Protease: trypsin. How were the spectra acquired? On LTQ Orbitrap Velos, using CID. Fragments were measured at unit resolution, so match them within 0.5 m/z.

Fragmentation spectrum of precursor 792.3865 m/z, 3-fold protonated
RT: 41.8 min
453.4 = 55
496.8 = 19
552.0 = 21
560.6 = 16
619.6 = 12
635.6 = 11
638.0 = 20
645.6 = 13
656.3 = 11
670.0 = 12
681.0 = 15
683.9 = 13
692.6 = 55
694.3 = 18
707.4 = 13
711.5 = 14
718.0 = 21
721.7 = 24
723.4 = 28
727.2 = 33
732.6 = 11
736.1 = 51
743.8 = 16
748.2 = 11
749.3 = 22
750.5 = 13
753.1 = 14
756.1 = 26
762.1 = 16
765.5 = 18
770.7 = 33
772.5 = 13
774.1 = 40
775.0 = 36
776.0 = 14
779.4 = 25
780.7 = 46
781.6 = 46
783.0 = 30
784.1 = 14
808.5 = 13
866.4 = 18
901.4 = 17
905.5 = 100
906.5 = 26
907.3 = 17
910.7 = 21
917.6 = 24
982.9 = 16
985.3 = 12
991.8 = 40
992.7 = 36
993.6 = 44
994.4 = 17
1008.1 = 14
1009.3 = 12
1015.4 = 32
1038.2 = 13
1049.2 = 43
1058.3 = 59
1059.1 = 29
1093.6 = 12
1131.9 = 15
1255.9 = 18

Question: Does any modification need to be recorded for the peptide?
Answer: Yes, this peptide has oxidation on M17.

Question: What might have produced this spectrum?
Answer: IFEGQAHPVLYQSPTDM[Oxidation]GVNR - 99%

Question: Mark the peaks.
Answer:
- y8++, 453.4
- y9++, 496.8
- b12++, 692.6
- y6, 707.4
- b13++, 736.1
- b7-H2O, 765.5
- y7, 808.5
- y16++, 901.4
- y8, 905.5
- y8 M+1, 906.5
- y18++, 993.6
- y19++, 1058.3
- y20++, 1131.9
- b11, 1255.9

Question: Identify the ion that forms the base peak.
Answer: Peak at m/z 905.5, assigned y8: the last 8 residues (PTDMGVNR), charge 1+.